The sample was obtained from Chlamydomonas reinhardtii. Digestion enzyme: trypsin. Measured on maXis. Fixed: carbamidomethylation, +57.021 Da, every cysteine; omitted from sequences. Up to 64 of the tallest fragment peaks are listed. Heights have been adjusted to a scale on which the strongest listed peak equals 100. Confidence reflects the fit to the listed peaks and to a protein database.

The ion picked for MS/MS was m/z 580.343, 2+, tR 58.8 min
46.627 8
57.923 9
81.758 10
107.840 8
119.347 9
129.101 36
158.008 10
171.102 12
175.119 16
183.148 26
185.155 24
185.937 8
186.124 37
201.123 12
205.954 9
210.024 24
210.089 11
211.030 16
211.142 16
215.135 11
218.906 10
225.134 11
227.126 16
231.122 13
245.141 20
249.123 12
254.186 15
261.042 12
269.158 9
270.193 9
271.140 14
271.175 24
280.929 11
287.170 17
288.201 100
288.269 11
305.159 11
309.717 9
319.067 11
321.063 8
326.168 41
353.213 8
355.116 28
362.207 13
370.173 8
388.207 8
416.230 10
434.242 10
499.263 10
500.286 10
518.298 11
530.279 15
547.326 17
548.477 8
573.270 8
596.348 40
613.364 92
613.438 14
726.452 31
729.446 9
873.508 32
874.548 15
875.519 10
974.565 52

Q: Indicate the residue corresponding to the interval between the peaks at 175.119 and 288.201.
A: Measured gap 113.082 versus residue mass 113.084: a match to leucine or isoleucine (L/I).

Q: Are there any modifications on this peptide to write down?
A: None.

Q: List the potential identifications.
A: GKTFLPLDLR
Assignment confidence: 99%

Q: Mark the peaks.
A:
| m/z | ion |
|---|---|
| 175.12 | y1 |
| 288.20 | y2 |
| 613.36 | y5 |
| 726.45 | y6 |
| 873.51 | y7 |
| 974.57 | y8 |
| 186.12 | b2 |
| 287.17 | b3 |
| 434.24 | b4 |
| 547.33 | b5 |
| 270.19 | y2-H2O |
| 271.18 | y2-NH3 |
| 596.35 | y5-NH3 |
| 269.16 | b3-H2O |
| 416.23 | b4-H2O |
| 183.15 | int(LP-CO) |
| 211.14 | int(LP) |
| 249.12 | int(TF) |
| 326.17 | int(PLD) |
| 362.21 | int(TFL) |

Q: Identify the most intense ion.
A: The peak at m/z 288.201 belongs to y2, i.e. the last 2 residues (LR), charge 1+.

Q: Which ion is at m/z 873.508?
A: Ion y7 is the peak at m/z 873.508: the last 7 residues (FLPLDLR), charge 1+.

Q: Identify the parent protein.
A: Uncharacterized protein (CHLRE_14g617900v5, A8HNX3), residues 82 to 91.

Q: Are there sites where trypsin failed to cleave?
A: 1: after K2.